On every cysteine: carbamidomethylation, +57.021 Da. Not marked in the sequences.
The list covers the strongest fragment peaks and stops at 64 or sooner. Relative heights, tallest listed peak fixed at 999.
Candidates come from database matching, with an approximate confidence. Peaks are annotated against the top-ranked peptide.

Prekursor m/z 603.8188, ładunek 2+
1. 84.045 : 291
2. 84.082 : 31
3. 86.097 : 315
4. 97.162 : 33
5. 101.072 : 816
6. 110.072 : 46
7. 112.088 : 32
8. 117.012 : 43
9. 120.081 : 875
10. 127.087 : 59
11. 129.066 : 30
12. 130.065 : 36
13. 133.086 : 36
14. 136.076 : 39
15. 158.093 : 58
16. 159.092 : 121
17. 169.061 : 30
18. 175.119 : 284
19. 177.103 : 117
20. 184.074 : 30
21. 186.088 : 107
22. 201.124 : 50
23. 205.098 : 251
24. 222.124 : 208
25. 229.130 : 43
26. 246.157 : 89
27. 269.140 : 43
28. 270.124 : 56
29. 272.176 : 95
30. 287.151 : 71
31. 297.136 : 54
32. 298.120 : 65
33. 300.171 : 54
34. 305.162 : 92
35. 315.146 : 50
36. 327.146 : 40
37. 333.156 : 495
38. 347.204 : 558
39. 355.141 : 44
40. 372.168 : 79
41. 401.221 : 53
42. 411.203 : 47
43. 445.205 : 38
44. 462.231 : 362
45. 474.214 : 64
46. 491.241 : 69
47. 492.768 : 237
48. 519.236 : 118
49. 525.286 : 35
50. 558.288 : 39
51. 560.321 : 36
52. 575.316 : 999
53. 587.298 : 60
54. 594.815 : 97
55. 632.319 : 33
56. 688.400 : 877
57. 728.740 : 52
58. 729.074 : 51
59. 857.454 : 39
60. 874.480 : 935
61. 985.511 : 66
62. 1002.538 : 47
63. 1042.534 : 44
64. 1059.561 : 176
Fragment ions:
m/z 175.12: y1
m/z 246.16: y2
m/z 347.20: y3
m/z 462.23: y4
m/z 575.32: y5
m/z 688.40: y6
m/z 874.48: y7
m/z 1002.54: y8
m/z 1059.56: y9
m/z 205.10: b2
m/z 333.16: b3
m/z 519.24: b4
m/z 632.32: b5
m/z 158.09: y1-17
m/z 229.13: y2-17
m/z 445.21: y4-17
m/z 558.29: y5-17
m/z 857.45: y7-17
m/z 985.51: y8-17
m/z 492.77: y8-18^2
m/z 1042.53: y9-17
m/z 315.15: b3-18
m/z 177.10: a2
m/z 305.16: a3
m/z 491.24: a4
m/z 594.82: precursor-18^2
m/z 186.09: internal GQ
m/z 272.18: internal WI-28
m/z 300.17: internal WI
m/z 372.17: internal GQW
m/z 84.05: imm Q-17
m/z 86.10: imm L/I
m/z 101.07: imm Q
m/z 112.09: imm R-17
m/z 120.08: imm F
m/z 159.09: imm W
Putative peptide: FGQWILDTAR (confidence 99%)
PTMs: none | Elemental formula: C56H83N15O15 | Theoretical neutral mass: 1205.6193 Da | Explained intensity: 86% | Backbone bonds with an ion: 9 of 9 | Organism: Candidatus Nitrospira

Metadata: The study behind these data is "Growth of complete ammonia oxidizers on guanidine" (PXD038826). Species of origin: Candidatus Nitrospira inopinata. Digestion protease: trypsin. The instrument was Q Exactive HF, and the fragmentation method was HCD.